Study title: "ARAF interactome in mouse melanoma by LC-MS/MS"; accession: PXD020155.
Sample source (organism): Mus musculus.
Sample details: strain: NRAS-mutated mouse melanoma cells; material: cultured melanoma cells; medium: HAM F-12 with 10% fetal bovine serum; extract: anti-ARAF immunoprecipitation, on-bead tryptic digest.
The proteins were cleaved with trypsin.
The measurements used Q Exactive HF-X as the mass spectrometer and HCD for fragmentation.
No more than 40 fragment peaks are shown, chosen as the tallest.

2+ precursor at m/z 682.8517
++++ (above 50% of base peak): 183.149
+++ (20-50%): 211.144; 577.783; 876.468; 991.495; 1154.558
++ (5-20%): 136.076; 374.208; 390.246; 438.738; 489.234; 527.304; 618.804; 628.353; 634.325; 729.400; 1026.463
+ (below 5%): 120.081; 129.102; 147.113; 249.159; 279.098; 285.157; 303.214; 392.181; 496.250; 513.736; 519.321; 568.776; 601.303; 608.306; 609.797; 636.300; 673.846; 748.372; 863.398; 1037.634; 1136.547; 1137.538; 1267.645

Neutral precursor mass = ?
Neutral mass = 2 × (m/z − 1.00728) = 1363.689 Da.

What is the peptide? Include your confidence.
PIYDFTTHSRK, probability 99%

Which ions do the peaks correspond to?
mz,ion
147.11,y1
303.21,y2
390.25,y3
527.30,y4
628.35,y5
729.40,y6
876.47,y7
438.74,y7^2+
991.50,y8
496.25,y8^2+
1154.56,y9
577.78,y9^2+
1267.65,y10
634.33,y10^2+
211.14,b2
374.21,b3
489.23,b4
636.30,b5
609.80,b10^2+
129.10,y1-H2O
1136.55,y9-H2O
1137.54,y9-NH3
568.78,y9-H2O^2+
183.15,a2
608.31,a5
673.85,precursor-H2O^2+
279.10,int. YD
392.18,int. IYD
120.08,immonium F
136.08,immonium Y

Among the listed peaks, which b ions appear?
b2, b3, b4, b5 and b10.

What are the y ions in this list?
y1, y2, y3, y4, y5, y6, y7, y8, y9 and y10.